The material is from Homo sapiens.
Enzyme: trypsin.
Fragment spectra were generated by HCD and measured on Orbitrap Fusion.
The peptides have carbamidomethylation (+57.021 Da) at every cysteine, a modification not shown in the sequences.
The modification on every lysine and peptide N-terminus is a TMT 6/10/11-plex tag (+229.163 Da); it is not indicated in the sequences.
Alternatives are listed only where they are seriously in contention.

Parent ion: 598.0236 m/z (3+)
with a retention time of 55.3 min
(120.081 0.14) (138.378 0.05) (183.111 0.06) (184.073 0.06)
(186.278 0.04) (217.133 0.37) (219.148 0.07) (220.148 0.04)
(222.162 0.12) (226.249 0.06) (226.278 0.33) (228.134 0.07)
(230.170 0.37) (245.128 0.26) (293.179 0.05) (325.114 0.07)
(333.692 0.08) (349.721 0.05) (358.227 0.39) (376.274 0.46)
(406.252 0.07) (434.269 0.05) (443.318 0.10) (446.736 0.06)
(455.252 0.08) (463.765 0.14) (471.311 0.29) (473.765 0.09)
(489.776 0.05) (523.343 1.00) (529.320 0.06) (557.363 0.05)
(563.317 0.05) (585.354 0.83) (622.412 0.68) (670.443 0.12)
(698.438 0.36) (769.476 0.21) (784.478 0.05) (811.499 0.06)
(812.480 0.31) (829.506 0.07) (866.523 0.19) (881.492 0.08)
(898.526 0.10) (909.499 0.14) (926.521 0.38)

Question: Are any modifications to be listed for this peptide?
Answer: No, nothing to report.

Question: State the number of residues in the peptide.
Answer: Residue count: 11.

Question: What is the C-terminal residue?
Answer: Lysine, written K.

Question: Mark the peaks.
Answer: imm. F at 120.081; internal PF-28 at 217.133; internal IN at 228.134; tag ion at 230.170; internal PF at 245.128; b1 at 358.227; y1 at 376.274; a2 at 443.318; b2 at 471.311; y2 at 523.343; a3 at 557.363; b3 at 585.354; y3 at 622.412; a4 at 670.443; b4 at 698.438; y4 at 769.476; b5 at 812.480; y5 at 866.523; a6 at 898.526; b6-17 at 909.499; b6 at 926.521

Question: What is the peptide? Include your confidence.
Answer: QININNPFVFK (almost certain)

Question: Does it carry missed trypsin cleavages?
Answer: Zero missed sites.

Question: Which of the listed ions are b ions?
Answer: b1, b2, b3, b4, b5 and b6.

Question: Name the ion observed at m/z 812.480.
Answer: The signal at m/z 812.480 is annotated b5: the first 5 residues (QININ), charge 1+.

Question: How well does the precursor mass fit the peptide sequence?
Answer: Theoretical m/z 598.0222; mass error +2.3 ppm.